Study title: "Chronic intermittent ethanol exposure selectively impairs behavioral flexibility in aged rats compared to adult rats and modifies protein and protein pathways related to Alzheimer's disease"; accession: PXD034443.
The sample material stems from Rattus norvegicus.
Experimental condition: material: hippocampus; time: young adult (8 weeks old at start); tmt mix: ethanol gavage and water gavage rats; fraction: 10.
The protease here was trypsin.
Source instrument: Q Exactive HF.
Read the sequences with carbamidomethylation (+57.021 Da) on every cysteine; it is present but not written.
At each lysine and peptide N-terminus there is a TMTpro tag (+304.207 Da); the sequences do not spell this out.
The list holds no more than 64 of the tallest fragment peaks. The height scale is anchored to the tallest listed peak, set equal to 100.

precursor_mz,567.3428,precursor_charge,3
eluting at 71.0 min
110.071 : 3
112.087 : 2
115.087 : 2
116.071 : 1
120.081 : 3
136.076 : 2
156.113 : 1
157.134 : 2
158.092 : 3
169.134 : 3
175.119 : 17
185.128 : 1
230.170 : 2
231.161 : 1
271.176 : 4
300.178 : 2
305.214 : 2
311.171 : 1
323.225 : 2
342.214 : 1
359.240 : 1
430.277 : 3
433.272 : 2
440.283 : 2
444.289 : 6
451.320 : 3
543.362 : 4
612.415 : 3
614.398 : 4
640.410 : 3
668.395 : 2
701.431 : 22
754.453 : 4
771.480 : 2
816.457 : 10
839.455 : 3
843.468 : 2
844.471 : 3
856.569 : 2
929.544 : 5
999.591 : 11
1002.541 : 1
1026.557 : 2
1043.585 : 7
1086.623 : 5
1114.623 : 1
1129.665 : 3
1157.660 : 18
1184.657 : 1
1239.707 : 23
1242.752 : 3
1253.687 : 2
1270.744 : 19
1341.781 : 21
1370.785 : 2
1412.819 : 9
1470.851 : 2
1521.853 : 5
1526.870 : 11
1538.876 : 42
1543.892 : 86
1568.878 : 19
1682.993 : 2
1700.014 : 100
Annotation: 1700.014 -> precursor | 1239.707 -> y12 | 701.431 -> y7 | 1341.781 -> b10 | 1270.744 -> b9 | 1157.660 -> b8 | 175.119 -> y1 | 999.591 -> b6 | 816.457 -> y8 | 1412.819 -> b11 | 1043.585 -> y10 | 1086.623 -> b7 | 929.544 -> y9 | 271.176 -> y2-NH3 | 614.398 -> y6 | 543.362 -> y5 | 754.453 -> b4-NH3 | 430.277 -> y4 | 640.410 -> b3-NH3 | 1242.752 -> a9 | 1129.665 -> a8 | 158.092 -> y1-NH3 | 112.087 -> R-NH3 immonium | 305.214 -> intact tag | 1026.557 -> y10-NH3 | 771.480 -> b4 | 342.214 -> y3-NH3 | 359.240 -> y3 | 231.161 -> b1^2+ | 311.171 -> int. PVN
Likeliest peptide: RPVNLDSALAALR
Confidence in the match: 99%
Modified residues: only the fixed ones | Calculated mass: 1699.0065 Da | Error: +0.0 ppm | Share of listed intensity explained: 58% | Bond coverage: 11 of 12 | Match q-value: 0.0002 | Protein: Leucine repeat adapter protein 25 (Fam89b, Q566R4) | Position in protein: 82-94 | Organism: Rattus norvegicus | Residues the ladder does not order: P2-V3